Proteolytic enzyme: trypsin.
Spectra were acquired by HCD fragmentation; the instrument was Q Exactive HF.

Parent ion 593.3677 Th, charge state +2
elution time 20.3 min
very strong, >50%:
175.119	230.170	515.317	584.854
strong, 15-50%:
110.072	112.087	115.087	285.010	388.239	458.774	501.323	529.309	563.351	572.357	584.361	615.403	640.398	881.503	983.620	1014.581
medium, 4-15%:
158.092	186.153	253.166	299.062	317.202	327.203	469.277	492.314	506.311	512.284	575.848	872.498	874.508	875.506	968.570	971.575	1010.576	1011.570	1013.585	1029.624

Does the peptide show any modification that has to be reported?
Yes. To report: a TMT 6/10/11-plex tag on the N-terminus.

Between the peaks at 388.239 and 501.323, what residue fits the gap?
Gap of 113.084 observed, consistent with residue mass 113.084 for leucine or isoleucine (L/I).

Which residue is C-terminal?
Arginine, written R.

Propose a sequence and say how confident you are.
[+229.1629]-SALRPSGLR
How sure: high

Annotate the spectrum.
- 112.087: imm R-NH3
- 158.092: y1-NH3
- 175.119: y1
- 230.170: whole tag
- 317.202: b1
- 388.239: b2
- 501.323: b3
- 506.311: b8++
- 512.284: y5-NH3
- 529.309: y5
- 584.361: precursor-H2O++
- 584.854: precursor-NH3++
- 640.398: b4-NH3
- 881.503: b7-NH3

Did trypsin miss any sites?
Count: 0.

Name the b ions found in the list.
b1, b2, b3 and b8.